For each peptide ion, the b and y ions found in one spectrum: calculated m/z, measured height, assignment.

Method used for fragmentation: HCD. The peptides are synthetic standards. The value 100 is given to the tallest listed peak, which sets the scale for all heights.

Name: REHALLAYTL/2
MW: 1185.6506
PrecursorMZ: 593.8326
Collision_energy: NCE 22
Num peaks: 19
132.102 5 y1
233.150 50 y2
286.151 1 b2
360.711 9 b6++
396.230 50 b7++
423.210 3 b3
467.250 6 y4
477.761 58 b8++
494.247 5 b4
528.285 100 b9++
580.334 7 y5
607.331 15 b5
693.418 2 y6
720.415 27 b6
764.455 1 y7
791.452 50 b7
901.514 1 y8
954.516 55 b8
1055.563 5 b9

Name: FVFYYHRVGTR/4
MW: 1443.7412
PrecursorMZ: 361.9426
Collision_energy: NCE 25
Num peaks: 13
175.119 2 y1
247.144 7 b2
294.682 4 y5++
296.831 1 y7+++
351.186 5 y8+++
363.212 19 y6++
394.213 1 b3
400.209 28 y9+++
432.257 3 y4
433.232 5 y10+++
444.744 72 y7++
526.275 100 y8++
599.809 39 y9++

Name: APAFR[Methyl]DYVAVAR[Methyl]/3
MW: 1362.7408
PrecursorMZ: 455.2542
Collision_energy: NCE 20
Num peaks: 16
169.097 10 b2
215.642 2 y4++
260.172 5 y2
336.677 2 b6++
359.240 10 y3
418.208 10 b7++
430.277 35 y4
467.743 18 b8++
489.280 3 y8++
503.261 3 b9++
529.346 5 y5
562.814 17 y9++
598.333 100 y10++
646.859 33 y11++
835.410 5 b7
934.478 3 b8